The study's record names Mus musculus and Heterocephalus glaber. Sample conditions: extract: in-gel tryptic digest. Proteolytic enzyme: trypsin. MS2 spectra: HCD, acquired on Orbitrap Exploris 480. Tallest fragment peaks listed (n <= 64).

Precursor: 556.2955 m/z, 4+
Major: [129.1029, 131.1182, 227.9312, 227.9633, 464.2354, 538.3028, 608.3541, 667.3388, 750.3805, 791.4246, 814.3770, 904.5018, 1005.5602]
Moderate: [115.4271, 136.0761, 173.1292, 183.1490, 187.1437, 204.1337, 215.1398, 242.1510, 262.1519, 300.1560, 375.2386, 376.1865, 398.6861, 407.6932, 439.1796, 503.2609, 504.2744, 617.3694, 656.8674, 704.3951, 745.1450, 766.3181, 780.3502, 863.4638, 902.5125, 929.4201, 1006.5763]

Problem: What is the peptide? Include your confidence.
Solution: LQGGKDFNM[+15.9949]PLTISSLKDGGK
Chance of being right: 99%

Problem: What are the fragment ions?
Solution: 129.1029 (y1-18), 204.1337 (y2), 242.1510 (b2), 300.1560 (b6^2+), 376.1865 (y4), 504.2744 (y5), 608.3541 (y12^2+), 617.3694 (y6), 704.3951 (y7), 791.4246 (y8), 904.5018 (y9), 1005.5602 (y10)
Apparently also in the isolation window: ADLM[+15.9949]EYLSR [z=2] - 262.1519 (y2), 375.2386 (y3), 538.3028 (y4), 667.3388 (y5), 814.3770 (y6)